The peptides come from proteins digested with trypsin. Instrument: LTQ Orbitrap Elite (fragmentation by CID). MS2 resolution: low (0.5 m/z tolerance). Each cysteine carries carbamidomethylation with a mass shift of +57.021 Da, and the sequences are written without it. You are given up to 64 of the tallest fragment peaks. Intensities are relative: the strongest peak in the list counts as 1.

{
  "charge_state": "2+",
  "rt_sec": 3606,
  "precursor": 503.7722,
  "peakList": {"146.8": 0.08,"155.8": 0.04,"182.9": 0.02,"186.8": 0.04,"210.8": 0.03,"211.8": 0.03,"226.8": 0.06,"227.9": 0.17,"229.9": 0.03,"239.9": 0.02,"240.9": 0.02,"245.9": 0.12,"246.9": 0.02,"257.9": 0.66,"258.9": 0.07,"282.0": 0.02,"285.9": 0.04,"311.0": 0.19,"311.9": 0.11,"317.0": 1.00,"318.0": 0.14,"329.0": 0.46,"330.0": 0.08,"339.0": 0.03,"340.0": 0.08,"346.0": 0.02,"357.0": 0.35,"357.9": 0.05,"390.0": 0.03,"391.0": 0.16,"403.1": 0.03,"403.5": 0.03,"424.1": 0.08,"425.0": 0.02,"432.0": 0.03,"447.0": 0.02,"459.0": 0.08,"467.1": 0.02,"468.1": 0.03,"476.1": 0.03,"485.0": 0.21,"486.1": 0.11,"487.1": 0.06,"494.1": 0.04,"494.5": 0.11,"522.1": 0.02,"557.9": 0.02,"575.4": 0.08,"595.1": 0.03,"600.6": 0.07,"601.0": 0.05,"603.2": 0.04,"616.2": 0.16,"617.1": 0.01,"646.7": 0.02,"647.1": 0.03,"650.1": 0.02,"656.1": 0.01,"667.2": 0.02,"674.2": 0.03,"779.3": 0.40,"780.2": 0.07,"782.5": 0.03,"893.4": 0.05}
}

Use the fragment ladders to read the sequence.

Precursor: m/z 503.7722; charge: 2+; neutral mass: 1005.530 Da.

y series read C-terminus first; origin at water plus a proton (19.018):
y1 155.8: +136.8 = H
y2 226.8: +71.0 = A
y3 340.0: +113.2 = L/I
y5 616.2: +276.2 = a gap (could be E + F, or E + M(+15.99), or L/I + Y, in either order)
y6 779.3: +163.1 = Y
y7 893.4: +114.1 = N
Between the last y ion and the whole peptide (MH+): 113.1 = L/I

Start at 1.007 (a proton) and follow the b series from the N-terminus:
b2 227.9: +226.9 = a gap (could be A + R, or K/Q + V, or L/I + N, in either order)
b3 391.0: +163.1 = Y
b5 667.2: +276.2 = a gap (could be E + F, or E + M(+15.99), or L/I + Y, in either order)
The whole peptide (MH+ - H2O) lies 321.3 above the last b ion, matching a gap, not read here

Partial sequence: LNY<gap 276.2>LAH. Read L as L or I.

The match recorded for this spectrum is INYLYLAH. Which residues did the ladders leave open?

276.2 = LY (calculated 276.147)
Calculated mass 1005.528 Da; observed 1005.530 Da.

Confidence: 0.98
Peak assignments:
  155.8 y1
  226.8 y2
  340.0 y3
  616.2 y5
  779.3 y6
  390.0 y6^2+
  893.4 y7
  227.9 b2
  391.0 b3
  667.2 b5
  485.0 y4-18
  210.8 b2-17
  476.1 a4
  494.5 p-18^2+
  617.1 y5 iso1